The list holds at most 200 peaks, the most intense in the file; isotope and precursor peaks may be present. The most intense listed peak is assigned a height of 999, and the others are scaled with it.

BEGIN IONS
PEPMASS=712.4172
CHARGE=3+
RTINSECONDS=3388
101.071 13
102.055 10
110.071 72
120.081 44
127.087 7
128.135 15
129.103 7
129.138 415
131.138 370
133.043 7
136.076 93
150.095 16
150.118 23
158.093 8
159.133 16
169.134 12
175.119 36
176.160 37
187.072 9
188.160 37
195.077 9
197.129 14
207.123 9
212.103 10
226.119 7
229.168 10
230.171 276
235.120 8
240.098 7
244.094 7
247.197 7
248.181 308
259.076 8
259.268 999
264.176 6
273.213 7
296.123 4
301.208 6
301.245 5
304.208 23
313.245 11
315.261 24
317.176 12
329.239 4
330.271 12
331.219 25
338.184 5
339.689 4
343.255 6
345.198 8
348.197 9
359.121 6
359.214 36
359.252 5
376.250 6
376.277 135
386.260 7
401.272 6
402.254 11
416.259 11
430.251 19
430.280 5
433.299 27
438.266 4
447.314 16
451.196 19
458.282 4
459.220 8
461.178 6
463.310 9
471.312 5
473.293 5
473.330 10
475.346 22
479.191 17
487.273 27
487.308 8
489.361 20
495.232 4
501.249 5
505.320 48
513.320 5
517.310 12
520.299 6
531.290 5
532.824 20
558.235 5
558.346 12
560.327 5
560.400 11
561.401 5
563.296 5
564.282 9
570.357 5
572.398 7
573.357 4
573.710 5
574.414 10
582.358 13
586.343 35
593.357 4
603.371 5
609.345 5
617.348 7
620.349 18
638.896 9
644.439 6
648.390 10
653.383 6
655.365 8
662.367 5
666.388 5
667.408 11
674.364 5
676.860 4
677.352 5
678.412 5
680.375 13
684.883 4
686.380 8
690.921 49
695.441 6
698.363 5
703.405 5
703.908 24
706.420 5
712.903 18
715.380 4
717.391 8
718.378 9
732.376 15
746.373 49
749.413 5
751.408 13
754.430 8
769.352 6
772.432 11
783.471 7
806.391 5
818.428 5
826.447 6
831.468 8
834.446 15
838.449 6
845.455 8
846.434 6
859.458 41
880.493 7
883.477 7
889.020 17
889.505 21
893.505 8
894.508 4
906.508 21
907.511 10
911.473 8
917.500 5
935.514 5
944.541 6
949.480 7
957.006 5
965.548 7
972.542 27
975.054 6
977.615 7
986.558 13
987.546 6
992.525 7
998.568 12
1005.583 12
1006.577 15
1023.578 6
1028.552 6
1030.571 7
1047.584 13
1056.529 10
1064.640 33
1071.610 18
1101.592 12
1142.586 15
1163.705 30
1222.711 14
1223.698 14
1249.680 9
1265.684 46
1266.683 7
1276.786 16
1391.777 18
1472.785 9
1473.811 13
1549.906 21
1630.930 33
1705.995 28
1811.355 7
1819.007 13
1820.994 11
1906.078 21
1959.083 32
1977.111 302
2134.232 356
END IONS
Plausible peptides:
- [TMT6plex]-EAGVC[Carbamidomethyl]LIVSK[TMT6plex]DEK[TMT6plex] | 99%
Modified residues: a TMT 6/10/11-plex tag on the N-terminus, carbamidomethylation on C5, a TMT 6/10/11-plex tag on K10 and a TMT 6/10/11-plex tag on K13 | Formula: C85[13C]12H166N19[15N]3O28S | Monoisotopic mass: 2134.2276 Da | Protein: Homoserine O-acetyltransferase (metAA, P54167) | Residues: 216-228 | Order not fixed by the main ion series: none
Fragment assignments: 102.055 -> imm. E; 128.135 -> reporter; 129.138 -> reporter; 131.138 -> reporter; 133.043 -> imm. C(cam); 230.171 -> intact tag; 331.219 -> a1; 359.214 -> b1; 359.252 -> y1-NH3; 376.277 -> y1; 402.254 -> a2; 430.251 -> b2; 487.273 -> b3; 487.308 -> y2-H2O; 505.320 -> y2; 532.824 -> y5++; 558.346 -> a4; 573.357 -> y6-H2O++; 582.358 -> y6++; 586.343 -> b4; 620.349 -> y3; 638.896 -> y7++; 695.441 -> y8++; 706.420 -> p-H2O+++; 718.378 -> a5; 746.373 -> b5; 859.458 -> b6; 880.493 -> b12++; 889.020 -> y12++; 944.541 -> a7; 972.542 -> b7; 977.615 -> y4; 1064.640 -> y5; 1071.610 -> b8; 1163.705 -> y6; 1276.786 -> y7; 1549.906 -> y9; 1630.930 -> b11; 1705.995 -> y11

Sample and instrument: organism=Bacillus subtilis PY79. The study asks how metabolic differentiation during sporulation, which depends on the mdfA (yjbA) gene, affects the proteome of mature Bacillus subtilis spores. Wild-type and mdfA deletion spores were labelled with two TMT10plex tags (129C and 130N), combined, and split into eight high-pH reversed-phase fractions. Sample conditions: strain: PY79; material: mature spores; extract: high pH reversed-phase peptide fraction; fraction: 4. The peptides come from proteins digested with trypsin. The measurements were made on Orbitrap Fusion.